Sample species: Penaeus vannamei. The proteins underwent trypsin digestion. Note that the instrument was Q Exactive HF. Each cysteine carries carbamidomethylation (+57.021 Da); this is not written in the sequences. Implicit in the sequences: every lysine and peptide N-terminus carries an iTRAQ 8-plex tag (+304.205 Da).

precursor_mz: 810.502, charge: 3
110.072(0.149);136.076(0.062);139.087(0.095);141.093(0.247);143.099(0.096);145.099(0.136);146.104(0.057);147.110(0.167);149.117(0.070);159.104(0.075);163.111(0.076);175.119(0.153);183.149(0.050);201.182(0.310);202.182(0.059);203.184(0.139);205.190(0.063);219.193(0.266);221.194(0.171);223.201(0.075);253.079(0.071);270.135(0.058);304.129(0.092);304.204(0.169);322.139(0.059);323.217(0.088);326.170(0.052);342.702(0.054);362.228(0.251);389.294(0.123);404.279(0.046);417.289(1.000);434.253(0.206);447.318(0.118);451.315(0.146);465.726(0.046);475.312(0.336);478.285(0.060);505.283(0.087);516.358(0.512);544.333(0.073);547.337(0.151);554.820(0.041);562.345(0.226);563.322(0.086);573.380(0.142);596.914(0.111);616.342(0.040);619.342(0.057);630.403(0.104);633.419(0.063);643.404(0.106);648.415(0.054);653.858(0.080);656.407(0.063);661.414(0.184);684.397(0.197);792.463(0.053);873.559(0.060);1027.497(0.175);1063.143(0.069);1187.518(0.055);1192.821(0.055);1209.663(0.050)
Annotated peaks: b1 = 434.253; b3 = 684.397; b2 = 547.337; imm H = 110.072; y1 = 451.315; y5^2 = 596.914; b6^2 = 505.283; a3 = 656.407; y10^2 = 873.559; b8^2 = 619.342; y5 = 1192.821; b3^2 = 342.702; b7^2 = 554.820
Candidates:
- EIHPIDVEPVIKK [confident]
Calculated mass: 2428.4822 Da | Cleavages seen: 7 of 12 | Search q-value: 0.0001 | Taxon: Penaeus vannamei | Precursor neutral mass: 2428.484 Da | Peptide ends: one end was not made by the enzyme | Order taken from the database: P4-D6, P9-K12